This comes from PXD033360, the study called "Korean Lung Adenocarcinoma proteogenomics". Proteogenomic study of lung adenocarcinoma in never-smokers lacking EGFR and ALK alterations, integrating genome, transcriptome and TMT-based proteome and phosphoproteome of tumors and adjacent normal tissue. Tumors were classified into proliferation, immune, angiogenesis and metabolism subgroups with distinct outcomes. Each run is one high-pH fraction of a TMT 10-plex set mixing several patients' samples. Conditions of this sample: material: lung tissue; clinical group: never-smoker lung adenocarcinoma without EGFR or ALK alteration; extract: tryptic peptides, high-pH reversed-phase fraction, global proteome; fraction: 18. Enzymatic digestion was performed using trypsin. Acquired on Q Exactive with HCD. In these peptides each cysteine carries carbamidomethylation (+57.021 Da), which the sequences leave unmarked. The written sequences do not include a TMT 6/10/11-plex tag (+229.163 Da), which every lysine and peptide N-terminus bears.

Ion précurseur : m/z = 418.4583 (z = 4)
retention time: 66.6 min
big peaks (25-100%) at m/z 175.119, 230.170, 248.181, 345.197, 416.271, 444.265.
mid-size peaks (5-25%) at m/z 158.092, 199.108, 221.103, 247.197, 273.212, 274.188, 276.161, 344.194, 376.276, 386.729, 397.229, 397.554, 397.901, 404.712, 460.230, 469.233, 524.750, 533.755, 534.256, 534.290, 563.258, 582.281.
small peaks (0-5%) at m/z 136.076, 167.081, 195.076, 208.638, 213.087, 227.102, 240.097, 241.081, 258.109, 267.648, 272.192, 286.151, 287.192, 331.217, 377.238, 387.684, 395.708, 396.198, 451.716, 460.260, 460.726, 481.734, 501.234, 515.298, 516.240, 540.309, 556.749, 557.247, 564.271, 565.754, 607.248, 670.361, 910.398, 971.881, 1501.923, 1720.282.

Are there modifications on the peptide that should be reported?
Yes. Modification(s): oxidation on M9.

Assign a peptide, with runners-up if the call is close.
DVPEEQEHM[+15.9949]RR
Reliability: confident, 99%

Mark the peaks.
175.119 [y1]; 331.217 [y2]; 501.234 [y7++]; 565.754 [y8++]; 345.197 [b1]; 444.265 [b2]; 670.361 [b4]; 158.092 [y1-NH3]; 469.233 [y7-CH4SO++]; 533.755 [y8-CH4SO++]; 556.749 [y8-H2O++]; 416.271 [a2]; 199.108 [int. PE-CO]; 227.102 [int. PE]; 240.097 [int. EQ-H2O]; 258.109 [int. EQ]; 230.170 [whole tag]; 557.247 [y8-H2O++ isotope]

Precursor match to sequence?
Error -0.2 ppm vs. calculated m/z 418.4584.

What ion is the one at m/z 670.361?
m/z 670.361, ion b4, the first 4 residues (DVPE), charge 1+.